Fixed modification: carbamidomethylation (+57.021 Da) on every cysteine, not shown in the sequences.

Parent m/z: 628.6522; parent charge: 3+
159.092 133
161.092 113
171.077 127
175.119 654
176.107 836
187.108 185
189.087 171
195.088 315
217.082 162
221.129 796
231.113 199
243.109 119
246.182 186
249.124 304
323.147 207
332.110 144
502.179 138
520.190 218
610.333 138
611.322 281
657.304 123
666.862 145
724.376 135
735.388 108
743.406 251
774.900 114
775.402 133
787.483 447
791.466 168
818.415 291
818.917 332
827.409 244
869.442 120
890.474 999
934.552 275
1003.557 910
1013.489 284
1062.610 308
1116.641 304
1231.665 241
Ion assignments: {"246.182": "y2", "743.406": "y6", "890.474": "y7", "1003.557": "y8", "1116.641": "y9", "1231.665": "y10", "666.862": "y11^2+", "724.376": "y12^2+", "774.900": "y13^2+", "818.415": "y14^2+", "249.124": "b2", "231.113": "b2-H2O", "221.129": "a2", "161.092": "int TS-CO", "171.077": "int TS-H2O", "189.087": "int TS", "217.082": "int TD", "332.110": "int DTD", "775.402": "y13^2+ M+1", "818.917": "y14^2+ M+1"}
Candidate peptides:
1) FTSTDTDIIFN[Deamidated]RPEVK (prob. 95%)
Modified residues: deamidation on N11 | Molecular formula: C84H130N20O29 | Monoisotopic mass: 1882.9313 Da | Bond coverage: 10 of 15 | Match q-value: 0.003 | Precursor neutral mass: 1882.935 Da

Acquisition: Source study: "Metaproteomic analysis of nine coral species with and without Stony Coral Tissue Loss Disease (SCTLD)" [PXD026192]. Sample details: organism: Meandrina meandrites; material: coral nubbin (tissue with skeleton). Enzyme: trypsin. The mass spectrometer used for acquisition was Orbitrap Fusion Lumos.